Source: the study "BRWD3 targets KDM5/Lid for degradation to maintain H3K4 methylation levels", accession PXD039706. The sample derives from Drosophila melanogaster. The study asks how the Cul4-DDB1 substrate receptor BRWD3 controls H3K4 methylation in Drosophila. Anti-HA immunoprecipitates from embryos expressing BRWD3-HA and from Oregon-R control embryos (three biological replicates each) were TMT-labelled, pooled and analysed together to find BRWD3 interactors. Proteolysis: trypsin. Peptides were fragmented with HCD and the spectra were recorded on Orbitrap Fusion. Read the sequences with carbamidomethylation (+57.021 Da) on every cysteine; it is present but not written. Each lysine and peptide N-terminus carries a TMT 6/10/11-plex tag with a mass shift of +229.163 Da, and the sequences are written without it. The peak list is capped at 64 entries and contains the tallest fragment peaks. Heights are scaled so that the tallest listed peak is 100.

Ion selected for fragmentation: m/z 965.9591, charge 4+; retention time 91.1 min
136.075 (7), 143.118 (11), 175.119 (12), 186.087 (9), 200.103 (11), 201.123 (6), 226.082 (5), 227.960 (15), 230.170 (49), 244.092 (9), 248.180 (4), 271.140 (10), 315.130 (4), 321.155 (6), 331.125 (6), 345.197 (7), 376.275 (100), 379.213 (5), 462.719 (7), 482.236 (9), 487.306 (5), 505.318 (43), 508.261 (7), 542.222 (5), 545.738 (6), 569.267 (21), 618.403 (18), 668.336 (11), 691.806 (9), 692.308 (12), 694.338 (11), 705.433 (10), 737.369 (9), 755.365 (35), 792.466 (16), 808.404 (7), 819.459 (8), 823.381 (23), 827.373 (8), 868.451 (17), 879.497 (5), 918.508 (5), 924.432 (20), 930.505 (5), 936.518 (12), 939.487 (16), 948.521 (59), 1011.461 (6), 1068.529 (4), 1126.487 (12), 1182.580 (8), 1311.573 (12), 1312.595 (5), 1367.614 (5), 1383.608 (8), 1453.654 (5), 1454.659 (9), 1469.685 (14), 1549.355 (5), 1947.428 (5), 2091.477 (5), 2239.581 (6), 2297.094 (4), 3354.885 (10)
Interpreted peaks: [(175.119, "y1"), (482.236, "y4"), (569.267, "y5"), (668.336, "y6"), (755.365, "y7"), (868.451, "y8"), (939.487, "y9"), (1068.529, "y10"), (1182.580, "y11"), (1469.685, "y14"), (508.261, "b2"), (694.338, "b3"), (823.381, "b4"), (924.432, "b5"), (1011.461, "b6"), (1126.487, "b7"), (1311.573, "b9"), (1453.654, "b11"), (321.155, "y2-NH3"), (271.140, "internal-QAA"), (315.130, "internal-NEA"), (136.075, "imm. Y"), (230.170, "tag ion")]
Possible identities:
  YDWETSDGQAAQAVGQLNDIGTENEAISVSGSYR 98%
Chemical formula: C161[13C]4H251N44[15N]O62 | Monoisotopic mass: 3859.7976 Da | Error: +2.5 ppm | Share of listed intensity explained: 39% | Bonds covered: 18 of 33 | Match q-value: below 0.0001 | Precursor neutral mass: 3859.807 Da | Stretches of unproven order: Y1-D2, G8-Q9, Q12-I20, G21-E23, G31-Y33